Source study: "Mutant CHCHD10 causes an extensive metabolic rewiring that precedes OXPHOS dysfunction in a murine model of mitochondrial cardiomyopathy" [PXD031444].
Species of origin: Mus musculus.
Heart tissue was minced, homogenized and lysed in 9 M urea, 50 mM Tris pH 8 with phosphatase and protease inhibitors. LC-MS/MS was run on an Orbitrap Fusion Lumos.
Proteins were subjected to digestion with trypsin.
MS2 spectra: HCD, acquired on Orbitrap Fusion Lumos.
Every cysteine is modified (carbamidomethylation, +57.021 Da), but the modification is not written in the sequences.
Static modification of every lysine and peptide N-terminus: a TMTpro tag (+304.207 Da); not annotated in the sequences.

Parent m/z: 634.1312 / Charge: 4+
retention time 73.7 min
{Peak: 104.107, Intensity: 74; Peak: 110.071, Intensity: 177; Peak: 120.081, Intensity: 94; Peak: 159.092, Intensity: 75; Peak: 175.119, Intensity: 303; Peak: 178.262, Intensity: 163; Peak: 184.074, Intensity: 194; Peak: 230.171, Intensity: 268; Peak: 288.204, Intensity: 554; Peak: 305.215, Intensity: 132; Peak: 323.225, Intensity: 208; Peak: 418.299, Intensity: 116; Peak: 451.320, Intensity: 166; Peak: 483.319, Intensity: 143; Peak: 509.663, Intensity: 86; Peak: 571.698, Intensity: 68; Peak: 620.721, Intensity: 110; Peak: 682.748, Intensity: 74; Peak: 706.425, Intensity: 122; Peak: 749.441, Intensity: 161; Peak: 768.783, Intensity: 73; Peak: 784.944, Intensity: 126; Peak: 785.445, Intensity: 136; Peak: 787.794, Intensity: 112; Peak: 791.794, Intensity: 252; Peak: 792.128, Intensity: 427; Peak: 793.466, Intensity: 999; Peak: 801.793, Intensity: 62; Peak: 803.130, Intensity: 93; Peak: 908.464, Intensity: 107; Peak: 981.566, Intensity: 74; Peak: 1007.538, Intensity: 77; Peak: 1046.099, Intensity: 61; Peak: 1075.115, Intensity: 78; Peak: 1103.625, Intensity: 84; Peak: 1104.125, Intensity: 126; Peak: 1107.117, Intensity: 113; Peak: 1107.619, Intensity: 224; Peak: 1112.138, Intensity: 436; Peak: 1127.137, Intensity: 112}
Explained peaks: 120.08 (immonium F), 159.09 (immonium W), 175.12 (y1), 288.20 (y2), 305.22 (tag ion), 418.30 (b1), 483.32 (b3++), 509.66 (b5+++), 571.70 (b7+++), 620.72 (b8+++), 682.75 (b9+++), 706.43 (b10+++), 749.44 (b11+++), 784.94 (y10++), 785.45 (y10++ isotope), 908.46 (y7), 1007.54 (y8)
Leading candidate: LKDKEVSFWAELR (confidence 0.99)
Modifications: only the fixed ones; Chemical formula: C99[13C]21H192N22[15N]6O30; Monoisotopic mass: 2532.4886 Da; Cleavages seen: 10 of 12; Protein: Carboxylesterase 1D (Ces1d, Q8VCT4); Position in protein: 537-549